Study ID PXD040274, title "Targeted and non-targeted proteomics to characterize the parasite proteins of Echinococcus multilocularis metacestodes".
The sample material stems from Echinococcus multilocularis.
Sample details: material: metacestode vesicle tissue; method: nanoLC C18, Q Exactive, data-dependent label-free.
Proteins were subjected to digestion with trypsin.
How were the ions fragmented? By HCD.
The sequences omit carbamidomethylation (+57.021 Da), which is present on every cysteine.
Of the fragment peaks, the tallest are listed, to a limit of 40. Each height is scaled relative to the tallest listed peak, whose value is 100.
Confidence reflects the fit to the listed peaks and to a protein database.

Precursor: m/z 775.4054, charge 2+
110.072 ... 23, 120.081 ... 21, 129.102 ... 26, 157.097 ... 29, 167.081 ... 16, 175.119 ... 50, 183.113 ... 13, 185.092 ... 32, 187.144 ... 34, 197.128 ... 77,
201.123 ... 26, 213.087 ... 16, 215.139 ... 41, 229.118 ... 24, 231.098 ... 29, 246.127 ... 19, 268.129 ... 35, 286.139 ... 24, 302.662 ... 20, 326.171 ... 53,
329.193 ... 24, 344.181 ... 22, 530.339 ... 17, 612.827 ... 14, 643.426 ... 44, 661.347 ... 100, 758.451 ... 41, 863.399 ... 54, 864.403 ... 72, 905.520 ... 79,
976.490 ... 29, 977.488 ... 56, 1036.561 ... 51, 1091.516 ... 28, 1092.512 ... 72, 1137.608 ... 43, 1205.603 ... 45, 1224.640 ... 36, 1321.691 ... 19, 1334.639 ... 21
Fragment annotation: 661.35 is y11++, 905.52 is y7, 326.17 is b3, 1036.56 is y8, 175.12 is y1, 643.43 is y5, 1137.61 is y9, 758.45 is y6, 1224.64 is y10, 268.13 is int PST-H2O, 185.09 is int PS, 157.10 is int PS-CO, 201.12 is a2, 286.14 is int PST, 229.12 is b2, 120.08 is immonium F, 1321.69 is y11, 530.34 is y4, 167.08 is int PS-H2O, 213.09 is int DP, 612.83 is y10++
Likeliest peptide: IDPSTMFDIQVKR
How sure: 0.99
PTMs: none; Monoisotopic mass: 1548.7970 Da; Error: -0.5 ppm; Share of listed intensity explained: 52%; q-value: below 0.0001; Organism: Echinococcus multilocularis; Measured neutral mass: 1548.796 Da; Residues the ladder does not order: I1-D2, Q10-K12